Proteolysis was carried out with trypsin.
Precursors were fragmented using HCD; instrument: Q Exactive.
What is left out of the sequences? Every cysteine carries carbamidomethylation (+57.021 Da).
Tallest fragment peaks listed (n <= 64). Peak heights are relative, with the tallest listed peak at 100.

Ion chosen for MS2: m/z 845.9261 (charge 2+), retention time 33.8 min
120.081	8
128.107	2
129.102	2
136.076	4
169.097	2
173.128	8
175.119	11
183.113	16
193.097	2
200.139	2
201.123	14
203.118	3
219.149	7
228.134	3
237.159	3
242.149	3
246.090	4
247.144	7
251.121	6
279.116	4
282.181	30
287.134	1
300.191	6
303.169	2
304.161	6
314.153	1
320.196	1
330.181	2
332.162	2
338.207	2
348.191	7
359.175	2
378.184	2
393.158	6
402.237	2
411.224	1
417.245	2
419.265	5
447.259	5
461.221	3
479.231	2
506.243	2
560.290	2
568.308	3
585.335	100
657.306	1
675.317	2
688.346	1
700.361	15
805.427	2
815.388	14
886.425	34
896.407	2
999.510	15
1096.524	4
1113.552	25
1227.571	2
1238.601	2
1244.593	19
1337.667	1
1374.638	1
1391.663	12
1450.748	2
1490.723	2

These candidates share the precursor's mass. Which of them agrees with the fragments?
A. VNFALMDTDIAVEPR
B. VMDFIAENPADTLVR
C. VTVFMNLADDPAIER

Option C. A count of matched b and y ions gives 1 for A, 1 for B and 16 for C.

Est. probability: 99%
Marked peaks: 120.08 [Imm-F], 169.10 [internal PA], 173.13 [a(2)], 175.12 [y(1)], 183.11 [b(2)-H2O], 200.14 [internal NL-CO], 201.12 [b(2)], 219.15 [internal VF-CO], 228.13 [internal NL], 246.09 [internal MN], 247.14 [internal VF], 251.12 [internal FM-CO], 279.12 [internal FM], 282.18 [b(3)-H2O], 287.13 [y(2)-NH3], 300.19 [b(3)], 304.16 [y(2)], 330.18 [internal TVF-H2O], 348.19 [internal TVF], 359.18 [internal MNL], 378.18 [internal VFM], 393.16 [internal FMN], 411.22 [internal PAIE], 417.25 [y(3)], 419.27 [a(4)], 447.26 [b(4)], 479.23 [internal TVFM], 506.24 [internal FMNL], 560.29 [b(5)-H2O], 568.31 [y(5)-NH3], 585.34 [y(5)], 675.32 [b(6)-NH3], 700.36 [y(6)], 805.43 [b(7)], 815.39 [y(7)], 886.43 [y(8)], 999.51 [y(9)], 1096.52 [y(10)-NH3], 1113.55 [y(10)], 1227.57 [y(11)-NH3], 1244.59 [y(11)], 1374.64 [y(12)-NH3], 1391.66 [y(12)], 1490.72 [y(13)]